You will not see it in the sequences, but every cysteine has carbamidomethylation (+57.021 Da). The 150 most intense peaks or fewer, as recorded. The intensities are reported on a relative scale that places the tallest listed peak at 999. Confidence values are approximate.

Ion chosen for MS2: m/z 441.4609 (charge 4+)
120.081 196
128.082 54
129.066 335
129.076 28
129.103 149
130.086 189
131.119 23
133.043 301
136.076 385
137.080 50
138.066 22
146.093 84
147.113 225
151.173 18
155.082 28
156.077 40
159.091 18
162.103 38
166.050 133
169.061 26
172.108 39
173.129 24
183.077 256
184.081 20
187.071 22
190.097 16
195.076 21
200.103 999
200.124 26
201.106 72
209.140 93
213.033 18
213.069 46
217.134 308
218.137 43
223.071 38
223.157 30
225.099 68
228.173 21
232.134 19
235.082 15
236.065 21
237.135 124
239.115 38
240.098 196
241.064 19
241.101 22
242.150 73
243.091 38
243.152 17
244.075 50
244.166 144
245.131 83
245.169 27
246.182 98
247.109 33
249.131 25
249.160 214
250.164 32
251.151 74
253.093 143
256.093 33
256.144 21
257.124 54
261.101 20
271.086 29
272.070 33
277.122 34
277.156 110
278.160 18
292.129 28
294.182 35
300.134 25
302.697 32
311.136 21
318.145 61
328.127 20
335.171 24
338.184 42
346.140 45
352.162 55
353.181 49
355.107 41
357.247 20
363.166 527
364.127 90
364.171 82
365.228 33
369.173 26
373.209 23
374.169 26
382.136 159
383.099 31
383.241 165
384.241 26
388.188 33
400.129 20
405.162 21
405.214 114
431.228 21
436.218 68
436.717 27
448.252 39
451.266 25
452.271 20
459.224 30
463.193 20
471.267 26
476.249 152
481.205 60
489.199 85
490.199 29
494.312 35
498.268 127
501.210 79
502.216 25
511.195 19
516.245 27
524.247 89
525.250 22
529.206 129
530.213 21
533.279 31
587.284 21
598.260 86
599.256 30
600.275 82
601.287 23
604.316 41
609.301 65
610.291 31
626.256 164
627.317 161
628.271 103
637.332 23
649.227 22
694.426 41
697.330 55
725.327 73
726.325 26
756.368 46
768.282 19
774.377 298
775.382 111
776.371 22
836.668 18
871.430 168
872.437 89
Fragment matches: y1 147.113, y2 246.182, y3 383.241, y4 498.268, y5 627.317, y6 774.377, y7 871.430, y7^2 436.218, b2 200.103, b3 363.166, b4 476.249, b5 604.316, y1-H2O 129.103, y1-NH3 130.086, y2-H2O 228.173, y3-H2O 365.228, y5-H2O 609.301, y5-NH3 610.291, y6-H2O 756.368, b2-NH3 183.077, b3-NH3 346.140, b4-NH3 459.224, b5-NH3 587.284, a2 172.108, a3 335.171, internal HV-CO 209.140, internal PF-CO 217.134, internal DH-CO 225.099, internal HV 237.135, internal LQ 242.150, internal PF 245.131, internal YL-CO 249.160, internal DH 253.093, internal QQ 257.124, internal YL 277.156, internal QY 292.129, internal DHV 352.162, internal EDH-H2O 364.127, internal PFE 374.169, internal EDH 382.136, internal CPF 405.162, internal QYL 405.214, internal EDHV 481.205, internal PFED 489.199, internal FEDH 529.206, internal PFEDH 626.256, internal PFEDHV 725.327, imm. F 120.081, imm. C(cam) 133.043, imm. Y 136.076, imm. Y M+1 137.080, b2-NH3 M+1 184.081, b2 M+1 201.106, internal PF-CO M+1 218.137, internal LQ M+1 243.152, internal YL-CO M+1 250.164, internal YL M+1 278.160, b3 M+1 364.171, y3 M+1 384.241, y7^2 M+1 436.717, internal PFED M+1 490.199, internal FEDH M+1 530.213, internal PFEDHV M+1 726.325, y6 M+1 775.382, y7 M+1 872.437
Likeliest peptide: AQYLQQCPFEDHVK
ID confidence: confident, 99%
Modified residues: only the fixed ones
Monoisotopic mass: 1761.8145 Da
Precursor error: +0.0 ppm
Intensity explained: 69%
From protein: Albumin (ALB, P02768)
Protein positions: 52-65
Observed mass: 1761.814 Da

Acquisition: organism=Homo sapiens. Sample conditions: material: serum; clinical group: HLA-conferred type 1 diabetes risk; time: time of delivery. Protease for the digest: trypsin. Setup: Q Exactive HF, HCD.